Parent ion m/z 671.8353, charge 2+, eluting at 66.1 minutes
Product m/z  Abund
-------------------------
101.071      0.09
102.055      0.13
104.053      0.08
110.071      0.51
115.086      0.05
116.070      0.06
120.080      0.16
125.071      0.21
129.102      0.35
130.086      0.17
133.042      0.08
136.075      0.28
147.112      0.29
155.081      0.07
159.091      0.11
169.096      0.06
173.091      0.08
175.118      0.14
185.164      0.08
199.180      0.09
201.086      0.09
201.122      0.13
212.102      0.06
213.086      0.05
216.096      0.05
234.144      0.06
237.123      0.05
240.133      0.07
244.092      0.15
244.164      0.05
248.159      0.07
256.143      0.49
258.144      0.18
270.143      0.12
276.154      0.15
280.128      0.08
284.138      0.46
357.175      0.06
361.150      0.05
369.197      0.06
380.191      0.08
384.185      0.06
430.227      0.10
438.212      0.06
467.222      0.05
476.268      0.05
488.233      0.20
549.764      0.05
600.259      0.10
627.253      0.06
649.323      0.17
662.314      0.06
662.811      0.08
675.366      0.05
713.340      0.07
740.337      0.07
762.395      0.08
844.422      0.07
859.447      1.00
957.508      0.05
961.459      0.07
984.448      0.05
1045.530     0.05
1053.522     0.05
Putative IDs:
#1 EAPWPSAQSEIK, probability 90%
#2 EAPWPSAQSIEK, probability 10%
The order of two neighbouring residues is in doubt.
PTMs: none | Theoretical neutral mass: 1341.6565 Da | Cleavages seen: 7 of 11 | Species: Sparus aurata | Neutral mass: 1341.656 Da
Peak labels (best match):
y1: 147.112
y4: 476.268
y6: 675.366
y7: 762.395
y8: 859.447
y8++: 430.227
y9: 1045.530
b2: 201.086
y1-H2O: 129.102
y1-NH3: 130.086
b3-H2O: 280.128
a1: 102.055
a2: 173.091
a3: 270.143
internal-PSAQ: 384.185
internal-PSAQSE: 600.259
imm. Q: 101.071
imm. W: 159.091

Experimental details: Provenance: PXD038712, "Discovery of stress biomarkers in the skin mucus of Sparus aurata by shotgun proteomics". Sample origin: Sparus aurata. Sample details: material: skin mucus; treatment: hypoxia. Peptides were produced with trypsin as the protease. Analysis was carried out on Q Exactive.